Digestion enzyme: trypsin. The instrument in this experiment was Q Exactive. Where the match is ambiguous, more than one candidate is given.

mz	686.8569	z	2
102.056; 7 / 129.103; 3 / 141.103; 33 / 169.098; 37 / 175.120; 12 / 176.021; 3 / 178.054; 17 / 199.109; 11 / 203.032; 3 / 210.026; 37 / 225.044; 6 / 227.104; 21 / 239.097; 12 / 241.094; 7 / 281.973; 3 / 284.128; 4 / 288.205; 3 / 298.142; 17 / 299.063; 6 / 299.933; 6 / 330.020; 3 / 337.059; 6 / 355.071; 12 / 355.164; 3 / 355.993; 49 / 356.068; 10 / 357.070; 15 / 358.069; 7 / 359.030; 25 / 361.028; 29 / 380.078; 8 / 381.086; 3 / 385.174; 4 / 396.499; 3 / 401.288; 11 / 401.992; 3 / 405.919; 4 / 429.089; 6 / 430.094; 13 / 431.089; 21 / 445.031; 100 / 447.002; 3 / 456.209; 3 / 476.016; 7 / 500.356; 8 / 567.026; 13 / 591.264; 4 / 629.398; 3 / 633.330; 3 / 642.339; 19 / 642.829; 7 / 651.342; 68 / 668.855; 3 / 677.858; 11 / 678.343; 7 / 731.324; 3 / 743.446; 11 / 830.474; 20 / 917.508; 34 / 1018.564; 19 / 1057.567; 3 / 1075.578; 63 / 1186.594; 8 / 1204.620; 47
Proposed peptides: {"APEGTSSNEVLLR": "firm, 99%"}
Modifications: none | Calculated mass: 1371.6994 Da | Precursor error: -0.1 ppm | Matched intensity: 52% | Bond coverage: 12 of 12 | Neutral mass: 1371.699 Da | Residues whose order the peaks leave open: none
Annotated peaks: 102.056 -> imm(E) | 141.103 -> a2 | 169.098 -> b2 | 175.120 -> y1 | 199.109 -> int. PE-CO | 227.104 -> int. PE | 288.205 -> y2 | 298.142 -> b3 | 355.164 -> b4 | 385.174 -> int. PEGT | 401.288 -> y3 | 456.209 -> b5 | 500.356 -> y4 | 629.398 -> y5 | 642.339 -> y12-H2O 2+ | 642.829 -> y12-NH3 2+ | 651.342 -> y12 2+ | 677.858 -> parent-H2O 2+ | 678.343 -> parent-NH3 2+ | 743.446 -> y6 | 830.474 -> y7 | 917.508 -> y8 | 1018.564 -> y9 | 1057.567 -> y10-H2O | 1075.578 -> y10 | 1186.594 -> y11-H2O | 1204.620 -> y11